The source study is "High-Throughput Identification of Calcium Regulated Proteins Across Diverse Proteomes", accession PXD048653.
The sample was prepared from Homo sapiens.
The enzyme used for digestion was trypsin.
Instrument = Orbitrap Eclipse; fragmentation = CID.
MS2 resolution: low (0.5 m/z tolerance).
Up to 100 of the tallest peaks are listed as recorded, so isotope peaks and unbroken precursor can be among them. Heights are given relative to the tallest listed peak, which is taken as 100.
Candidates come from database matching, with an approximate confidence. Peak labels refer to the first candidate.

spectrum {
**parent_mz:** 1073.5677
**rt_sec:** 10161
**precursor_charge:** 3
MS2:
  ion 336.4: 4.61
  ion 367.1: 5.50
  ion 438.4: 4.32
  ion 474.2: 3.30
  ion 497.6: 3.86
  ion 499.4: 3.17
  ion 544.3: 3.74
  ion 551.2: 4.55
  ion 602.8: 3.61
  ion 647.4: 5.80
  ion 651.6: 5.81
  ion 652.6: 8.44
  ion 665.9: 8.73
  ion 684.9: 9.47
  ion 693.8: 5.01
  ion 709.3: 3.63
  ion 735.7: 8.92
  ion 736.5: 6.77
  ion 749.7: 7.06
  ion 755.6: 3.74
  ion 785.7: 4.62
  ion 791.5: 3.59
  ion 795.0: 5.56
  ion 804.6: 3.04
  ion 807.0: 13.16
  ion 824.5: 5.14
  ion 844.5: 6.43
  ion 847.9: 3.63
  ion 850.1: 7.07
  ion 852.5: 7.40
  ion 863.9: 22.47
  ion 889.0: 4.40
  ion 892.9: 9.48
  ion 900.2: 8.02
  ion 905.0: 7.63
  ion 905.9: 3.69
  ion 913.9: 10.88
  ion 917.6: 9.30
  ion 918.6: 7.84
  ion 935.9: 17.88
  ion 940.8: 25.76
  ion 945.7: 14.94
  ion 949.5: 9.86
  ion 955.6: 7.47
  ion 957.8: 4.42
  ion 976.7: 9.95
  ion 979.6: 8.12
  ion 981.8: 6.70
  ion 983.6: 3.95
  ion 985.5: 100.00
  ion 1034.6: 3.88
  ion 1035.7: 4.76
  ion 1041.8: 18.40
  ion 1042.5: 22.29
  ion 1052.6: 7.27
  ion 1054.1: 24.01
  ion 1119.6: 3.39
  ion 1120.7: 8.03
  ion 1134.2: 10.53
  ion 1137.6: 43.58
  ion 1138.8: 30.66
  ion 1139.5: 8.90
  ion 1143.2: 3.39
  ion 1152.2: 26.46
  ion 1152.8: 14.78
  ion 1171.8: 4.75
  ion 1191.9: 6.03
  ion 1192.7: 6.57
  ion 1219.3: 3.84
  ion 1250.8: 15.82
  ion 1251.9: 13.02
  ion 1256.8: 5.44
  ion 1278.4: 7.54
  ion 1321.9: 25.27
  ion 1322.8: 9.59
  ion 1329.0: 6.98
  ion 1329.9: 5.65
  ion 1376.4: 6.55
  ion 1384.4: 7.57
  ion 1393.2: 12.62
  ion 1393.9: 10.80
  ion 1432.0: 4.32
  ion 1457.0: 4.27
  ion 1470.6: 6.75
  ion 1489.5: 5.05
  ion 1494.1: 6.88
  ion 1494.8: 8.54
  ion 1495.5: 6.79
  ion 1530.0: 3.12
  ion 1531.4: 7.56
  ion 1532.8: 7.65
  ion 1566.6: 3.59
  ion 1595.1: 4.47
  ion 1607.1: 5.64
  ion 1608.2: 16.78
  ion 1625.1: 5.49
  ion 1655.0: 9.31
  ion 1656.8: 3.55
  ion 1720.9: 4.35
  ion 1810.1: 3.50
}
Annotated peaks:
| m/z | ion |
|---|---|
| 1137.6 | y10+ |
| 1250.8 | y11+ |
| 1321.9 | y12+ |
| 1494.1 | y14+ |
| 1607.1 | y15+ |
| 945.7 | y18++ |
| 652.6 | b3+ |
| 749.7 | b4+ |
| 935.9 | b6+ |
| 1192.7 | b9+ |
| 807.0 | b13++ |
| 863.9 | b14++ |
| 949.5 | b16++ |
| 985.5 | b17++ |
| 1041.8 | b18++ |
| 735.7 | y6-H2O+ |
| 1120.7 | y10-NH3+ |
| 1595.1 | b13-H2O+ |
| 940.8 | b16-H2O++ |
| 1138.8 | y10+ M+1 |
| 1251.9 | y11+ M+1 |
| 1322.8 | y12+ M+1 |
Plausible peptides:
1. (tmtpro)-LSFPADGAEHGLLLTAALPTDAGVYVC(cam)R (prob. 0.90)
Modifications: a TMTpro tag on the N-terminus and carbamidomethylation on C27
Mass error: +1.4 ppm
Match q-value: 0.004
Protein match: Obscurin-like protein 1 (OBSL1, O75147)
Neutral mass: 3217.681 Da
Order not fixed by the main ion series: L1-F3, A5-D6, G7-E9, G11-L13, T15-A16, P19-R28